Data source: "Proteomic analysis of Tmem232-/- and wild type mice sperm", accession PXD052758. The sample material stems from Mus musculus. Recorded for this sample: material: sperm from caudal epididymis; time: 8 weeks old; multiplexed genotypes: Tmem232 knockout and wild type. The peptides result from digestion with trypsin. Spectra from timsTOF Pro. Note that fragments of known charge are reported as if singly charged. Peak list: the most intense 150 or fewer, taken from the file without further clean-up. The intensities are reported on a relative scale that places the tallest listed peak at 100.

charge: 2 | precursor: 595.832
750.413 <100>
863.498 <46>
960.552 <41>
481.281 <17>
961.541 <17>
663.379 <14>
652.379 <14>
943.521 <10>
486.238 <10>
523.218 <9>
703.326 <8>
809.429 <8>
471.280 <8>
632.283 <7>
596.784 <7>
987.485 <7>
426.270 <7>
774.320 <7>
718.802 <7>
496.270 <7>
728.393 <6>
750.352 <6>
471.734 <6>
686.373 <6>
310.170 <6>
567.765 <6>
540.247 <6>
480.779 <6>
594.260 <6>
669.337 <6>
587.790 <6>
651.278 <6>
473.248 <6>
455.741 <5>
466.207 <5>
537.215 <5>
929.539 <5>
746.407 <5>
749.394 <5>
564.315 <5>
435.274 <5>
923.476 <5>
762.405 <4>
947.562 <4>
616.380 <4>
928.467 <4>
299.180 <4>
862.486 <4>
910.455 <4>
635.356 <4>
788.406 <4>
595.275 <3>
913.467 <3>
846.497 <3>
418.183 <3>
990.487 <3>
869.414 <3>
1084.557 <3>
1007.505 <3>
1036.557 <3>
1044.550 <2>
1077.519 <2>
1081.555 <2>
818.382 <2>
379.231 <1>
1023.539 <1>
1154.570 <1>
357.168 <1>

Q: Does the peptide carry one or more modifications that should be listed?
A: No modification to report.

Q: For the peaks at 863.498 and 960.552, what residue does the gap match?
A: gap=97.054; residue=proline (P); residue mass=97.053

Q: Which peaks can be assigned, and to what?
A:
y3 +FIR	435.274
y4 +E	564.315
y5 +V	663.379
y6 +S	750.413
y7 +L	863.498
y8 +P	960.552
y8^2	480.779
y8-NH3	943.521

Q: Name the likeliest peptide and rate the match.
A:
1. MVPLSVEFIR (prob. 99%)